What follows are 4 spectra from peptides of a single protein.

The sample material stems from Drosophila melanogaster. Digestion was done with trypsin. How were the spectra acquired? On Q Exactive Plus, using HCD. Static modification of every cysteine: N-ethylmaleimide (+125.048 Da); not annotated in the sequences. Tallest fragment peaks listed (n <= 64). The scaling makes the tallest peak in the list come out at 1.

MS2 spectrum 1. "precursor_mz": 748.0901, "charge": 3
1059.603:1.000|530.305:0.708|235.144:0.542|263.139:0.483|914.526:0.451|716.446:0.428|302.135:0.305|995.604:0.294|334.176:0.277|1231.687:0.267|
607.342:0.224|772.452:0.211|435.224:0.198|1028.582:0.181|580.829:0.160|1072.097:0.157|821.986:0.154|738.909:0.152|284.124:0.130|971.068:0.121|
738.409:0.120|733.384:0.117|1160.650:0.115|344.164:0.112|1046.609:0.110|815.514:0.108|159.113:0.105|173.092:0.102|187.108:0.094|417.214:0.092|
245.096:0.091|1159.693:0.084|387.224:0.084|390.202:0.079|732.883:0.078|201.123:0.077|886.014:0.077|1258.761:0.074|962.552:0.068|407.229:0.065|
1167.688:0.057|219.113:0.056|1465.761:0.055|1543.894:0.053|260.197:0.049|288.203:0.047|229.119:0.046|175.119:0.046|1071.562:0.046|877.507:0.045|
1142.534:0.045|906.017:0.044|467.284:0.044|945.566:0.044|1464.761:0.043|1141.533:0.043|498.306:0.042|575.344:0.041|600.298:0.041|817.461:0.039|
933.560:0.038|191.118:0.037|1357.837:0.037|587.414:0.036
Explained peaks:
  260.197 y(2)
  587.414 y(5)
  817.461 y(7)
  945.566 y(8)
  1046.609 y(9)
  1159.693 y(10)
  1258.761 y(11)
  1357.837 y(12)
  1543.894 y(14)
  772.452 y(14)++
  821.986 y(15)++
  886.014 y(16)++
  914.526 y(17)++
  971.068 y(18)++
  1028.582 y(19)++
  1072.097 y(20)++
  187.108 b(2)
  302.135 b(3)
  600.298 b(6)
  877.507 y(16)-NH3++
  906.017 y(17)-NH3++
  962.552 y(18)-NH3++
  284.124 b(3)-H2O
  159.113 a(2)
Likeliest peptide: VSDLGQVGEVVITKDDTLLLK
Posterior probability: 0.99

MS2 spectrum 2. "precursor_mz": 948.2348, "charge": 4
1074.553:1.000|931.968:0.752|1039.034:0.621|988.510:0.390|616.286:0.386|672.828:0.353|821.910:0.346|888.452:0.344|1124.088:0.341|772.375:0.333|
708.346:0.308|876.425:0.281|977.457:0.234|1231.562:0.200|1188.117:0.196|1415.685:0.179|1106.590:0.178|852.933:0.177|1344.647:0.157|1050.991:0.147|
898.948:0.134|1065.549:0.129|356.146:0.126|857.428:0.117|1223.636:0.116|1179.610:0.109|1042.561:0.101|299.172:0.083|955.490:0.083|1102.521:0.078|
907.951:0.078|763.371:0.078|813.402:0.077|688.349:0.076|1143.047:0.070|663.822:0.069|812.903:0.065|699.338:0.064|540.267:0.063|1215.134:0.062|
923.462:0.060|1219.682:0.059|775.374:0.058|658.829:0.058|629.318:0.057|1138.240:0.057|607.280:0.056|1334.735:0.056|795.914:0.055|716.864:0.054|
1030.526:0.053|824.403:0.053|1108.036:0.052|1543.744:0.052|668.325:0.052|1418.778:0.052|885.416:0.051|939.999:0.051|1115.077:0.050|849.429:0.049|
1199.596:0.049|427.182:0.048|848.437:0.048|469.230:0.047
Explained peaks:
  1106.590 y(10)
  1219.682 y(11)
  1418.778 y(13)
  795.914 y(15)++
  852.933 y(16)++
  888.452 y(17)++
  931.968 y(18)++
  988.510 y(19)++
  1039.034 y(20)++
  1074.553 y(21)++
  1124.088 y(22)++
  1188.117 y(23)++
  1223.636 y(24)++
  688.349 b(6)
  775.374 b(7)
  876.425 b(8)
  1102.521 b(10)
  1231.562 b(11)
  616.286 b(11)++
  1344.647 b(12)
  672.828 b(12)++
  1415.685 b(13)
  708.346 b(13)++
  1543.744 b(14)
  772.375 b(14)++
  821.910 b(15)++
  857.428 b(16)++
  907.951 b(17)++
  923.462 y(18)-NH3++
  1030.526 y(20)-NH3++
  1042.561 y(21)-CH4SO++
  1065.549 y(21)-H2O++
  1115.077 y(22)-H2O++
  1179.610 y(23)-NH3++
  607.280 b(11)-H2O++
  663.822 b(12)-H2O++
  699.338 b(13)-H2O++
  763.371 b(14)-H2O++
  812.903 b(15)-H2O++
  813.402 b(15)-NH3++
  898.948 b(17)-H2O++
  955.490 b(18)-H2O++
  299.172 internal-AQV
  356.146 internal-PEE
  469.230 internal-PEEI
  540.267 internal-PEEIA
  668.325 internal-PEEIAQ
Likeliest peptide: TM(ox)SRPVSTPEEIAQVATISANGDQAIGNLISEAM(ox)KK
Posterior probability: 0.99

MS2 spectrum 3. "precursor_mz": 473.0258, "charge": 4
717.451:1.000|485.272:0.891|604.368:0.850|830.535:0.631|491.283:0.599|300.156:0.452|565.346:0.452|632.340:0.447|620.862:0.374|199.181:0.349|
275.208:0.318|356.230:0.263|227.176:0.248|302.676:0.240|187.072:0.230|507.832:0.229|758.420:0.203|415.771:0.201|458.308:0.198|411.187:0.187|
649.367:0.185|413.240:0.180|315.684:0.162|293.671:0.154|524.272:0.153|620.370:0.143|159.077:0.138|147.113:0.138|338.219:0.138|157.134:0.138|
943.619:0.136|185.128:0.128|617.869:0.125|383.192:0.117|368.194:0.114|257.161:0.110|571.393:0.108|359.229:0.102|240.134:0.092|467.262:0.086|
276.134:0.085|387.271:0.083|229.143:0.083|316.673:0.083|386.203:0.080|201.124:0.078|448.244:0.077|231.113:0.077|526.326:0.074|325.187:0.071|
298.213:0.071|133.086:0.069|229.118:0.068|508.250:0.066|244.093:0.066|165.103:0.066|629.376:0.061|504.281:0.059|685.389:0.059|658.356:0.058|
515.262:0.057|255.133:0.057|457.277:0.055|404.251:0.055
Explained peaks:
  147.113 y(1)
  275.208 y(2)
  404.251 y(3)
  491.283 y(4)
  604.368 y(5)
  717.451 y(6)
  359.229 y(6)++
  830.535 y(7)
  415.771 y(7)++
  943.619 y(8)
  507.832 y(9)++
  565.346 y(10)++
  629.376 y(11)++
  257.161 b(3)
  356.230 b(4)
  485.272 b(5)
  632.340 b(6)
  316.673 b(6)++
  620.370 y(11)-H2O++
  620.862 y(11)-NH3++
  758.420 y(13)-H2O++
  240.134 b(3)-NH3
  338.219 b(4)-H2O
  467.262 b(5)-H2O
  457.277 a(5)
  157.134 internal-AL-CO
  159.077 internal-DA-CO
  185.128 internal-AL
  187.072 internal-DA
  199.181 internal-LL-CO
  201.124 internal-LS
  227.176 internal-LL
  229.118 internal-VE
  244.093 internal-QD
  276.134 internal-FQ
  298.213 internal-ALL
  300.156 internal-DAL
  413.240 internal-DALL
  504.281 internal-KVEF
Likeliest peptide: GAKVEFQDALLLLSEKK
Posterior probability: 0.99

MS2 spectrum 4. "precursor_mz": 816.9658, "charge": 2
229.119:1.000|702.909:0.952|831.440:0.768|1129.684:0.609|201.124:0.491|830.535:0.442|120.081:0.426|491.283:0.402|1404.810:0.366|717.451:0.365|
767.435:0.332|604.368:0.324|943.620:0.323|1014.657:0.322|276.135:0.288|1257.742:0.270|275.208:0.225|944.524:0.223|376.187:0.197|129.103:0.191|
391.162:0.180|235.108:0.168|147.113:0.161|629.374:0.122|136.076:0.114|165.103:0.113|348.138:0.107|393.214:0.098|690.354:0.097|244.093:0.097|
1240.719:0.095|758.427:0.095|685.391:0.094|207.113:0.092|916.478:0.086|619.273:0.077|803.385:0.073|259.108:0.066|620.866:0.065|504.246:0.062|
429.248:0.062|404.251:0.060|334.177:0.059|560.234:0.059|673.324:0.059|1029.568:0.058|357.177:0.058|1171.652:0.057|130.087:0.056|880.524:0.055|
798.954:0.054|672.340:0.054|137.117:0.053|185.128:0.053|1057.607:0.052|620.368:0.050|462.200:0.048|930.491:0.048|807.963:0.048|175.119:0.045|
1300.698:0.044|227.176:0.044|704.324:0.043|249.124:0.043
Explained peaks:
  147.113 y(1)
  275.208 y(2)
  404.251 y(3)
  491.283 y(4)
  604.368 y(5)
  717.451 y(6)
  830.535 y(7)
  943.620 y(8)
  1014.657 y(9)
  1129.684 y(10)
  1257.742 y(11)
  629.374 y(11)++
  1404.810 y(12)
  702.909 y(12)++
  767.435 y(13)++
  229.119 b(2)
  376.187 b(3)
  504.246 b(4)
  619.273 b(5)
  916.478 b(8)
  1029.568 b(9)
  129.103 y(1)-H2O
  130.087 y(1)-NH3
  1240.719 y(11)-NH3
  620.368 y(11)-H2O++
  620.866 y(11)-NH3++
  758.427 y(13)-H2O++
  201.124 a(2)
  807.963 precursor-H2O++
  185.128 internal-AL
  227.176 internal-LL
  244.093 internal-QD
  276.135 internal-FQ
  391.162 internal-FQD
  462.200 internal-FQDA
  120.081 immonium F
Likeliest peptide: VEFQDALLLLSEKK
Posterior probability: 0.99
Likely also present: SFVENLLPQLM(ox)AQK (2+, m/z 817.44): b(2) 235.108, b(3) 334.177, y(7) 831.440, y(8) 944.524, y(9) 1057.607, y(10) 1171.652, y(11) 1300.698

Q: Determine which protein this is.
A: Heat shock protein 60A (Hsp60A, O02649).

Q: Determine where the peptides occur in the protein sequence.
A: TMSRPVSTPEEIAQVATISANGDQAIGNLISEAMKK (153-188), GAKVEFQDALLLLSEKK (230-246), VEFQDALLLLSEKK (233-246), VSDLGQVGEVVITKDDTLLLK (335-355).

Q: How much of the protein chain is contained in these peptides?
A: The covered part amounts to 74 of 573 residues (13%).